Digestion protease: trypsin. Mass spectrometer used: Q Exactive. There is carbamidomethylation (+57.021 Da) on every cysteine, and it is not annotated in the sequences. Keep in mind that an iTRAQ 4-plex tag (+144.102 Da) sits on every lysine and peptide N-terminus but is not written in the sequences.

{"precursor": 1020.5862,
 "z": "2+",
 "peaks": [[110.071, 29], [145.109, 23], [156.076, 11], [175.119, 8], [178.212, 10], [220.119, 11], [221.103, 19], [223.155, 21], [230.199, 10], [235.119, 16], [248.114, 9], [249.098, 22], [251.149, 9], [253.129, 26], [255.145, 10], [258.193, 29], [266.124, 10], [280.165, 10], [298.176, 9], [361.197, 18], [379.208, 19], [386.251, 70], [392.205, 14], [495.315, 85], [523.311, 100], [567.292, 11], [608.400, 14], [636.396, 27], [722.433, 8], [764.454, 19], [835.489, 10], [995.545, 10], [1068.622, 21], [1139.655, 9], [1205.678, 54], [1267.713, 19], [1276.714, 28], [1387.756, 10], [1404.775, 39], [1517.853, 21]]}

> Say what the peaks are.
523.31  b3
495.32  a3
386.25  b2
1205.68  y10
1404.78  y12
110.07  imm. H
258.19  b1
1276.71  y11
636.40  b4
253.13  y2
145.11  cleaved tag
1517.85  y13
223.16  int. HI-CO
764.45  b5
379.21  int. QHI
235.12  y2-H2O
608.40  a4
392.21  y3-NH3
156.08  y1
1387.76  y12-NH3
835.49  b6
266.12  int. QH
995.55  y8
230.20  a1
280.17  int. PLS-H2O
251.15  int. HI
298.18  int. PLS
722.43  y6

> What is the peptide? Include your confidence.
- LQHIQAPLSWTLVRPH (confidence 0.99)